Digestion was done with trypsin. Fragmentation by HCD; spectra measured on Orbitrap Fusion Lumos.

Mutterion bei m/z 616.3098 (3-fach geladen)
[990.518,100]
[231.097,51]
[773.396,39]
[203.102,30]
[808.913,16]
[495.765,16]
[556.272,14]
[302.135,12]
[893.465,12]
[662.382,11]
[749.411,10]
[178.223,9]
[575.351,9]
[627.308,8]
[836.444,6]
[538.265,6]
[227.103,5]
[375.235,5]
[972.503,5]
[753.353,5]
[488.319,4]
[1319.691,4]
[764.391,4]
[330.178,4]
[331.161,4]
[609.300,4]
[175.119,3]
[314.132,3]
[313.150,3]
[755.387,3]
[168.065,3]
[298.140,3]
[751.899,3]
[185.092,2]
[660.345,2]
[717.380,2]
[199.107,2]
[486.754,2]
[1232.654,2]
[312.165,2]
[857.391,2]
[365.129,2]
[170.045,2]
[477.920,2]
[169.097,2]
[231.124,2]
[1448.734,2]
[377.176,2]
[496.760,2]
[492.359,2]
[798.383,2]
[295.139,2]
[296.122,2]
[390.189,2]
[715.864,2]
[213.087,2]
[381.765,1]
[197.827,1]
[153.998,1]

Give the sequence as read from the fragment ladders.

In neutral form, the 3+ precursor at m/z 616.3098 has a mass of 1845.908 Da.

The y series goes from the C-terminus, and its starting value is water plus a proton (19.018):
y1 175.119: +156.101 = R
y3 375.235: +200.116 = possibly L/I + S, or T + V
y4 488.319: +113.084 = L/I
y5 575.351: +87.032 = S
y6 662.382: +87.031 = S
y7 749.411: +87.029 = S
y8 836.444: +87.033 = S
y9 893.465: +57.021 = G
y10 990.518: +97.053 = P
y 1232.654: +242.136 = possibly E + L/I, or K + N
y 1319.691: +87.037 = S
y 1448.734: +129.043 = E
Remaining mass between the last y ion and MH+: 398.18 = an unassigned stretch

b series from the N-terminal end, starting value H+ (1.007):
b2 231.097: +230.090 = possibly E + T, or M + V
b3 302.135: +71.038 = A
b 857.391: +555.256 = an unassigned stretch

Between the cleavages of b 302.135 and y 1448.734, by the precursor mass: 97.05 = P

These steps get as far as [gap 230.090]APES[gap 242.136]PGSSSSL[gap 200.116]R, leaving the gaps open. L = Leu or Ile.

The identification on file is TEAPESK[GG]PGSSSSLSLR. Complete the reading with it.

Gap 230.090 -> TE (230.090)
Gap 242.136 -> K[GG] (242.138)
Gap 200.116 -> SL (200.116)
Calculated mass 1845.907 Da; observed 1845.908 Da.

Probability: 99%
Peaks accounted for: 169.097 internal AP, 175.119 y1, 199.107 internal PE-CO, 203.102 a2, 213.087 b2-H2O, 227.103 internal PE, 231.097 b2, 296.122 internal PES-H2O, 298.140 internal EAP, 302.135 b3, 312.165 internal SK[GG]-H2O, 314.132 internal PES, 330.178 internal SK[GG], 375.235 y3, 486.754 y10-H2O^2, 488.319 y4, 495.765 y10^2, 556.272 internal PESK[GG], 575.351 y5, 660.345 y12^2, 662.382 y6, 715.864 y13-H2O^2, 749.411 y7, 764.391 y14-H2O^2, 773.396 y14^2, 808.913 y15^2, 836.444 y8, 857.391 b7, 893.465 y9, 972.503 y10-H2O, 990.518 y10, 1232.654 y11, 1319.691 y12, 1448.734 y13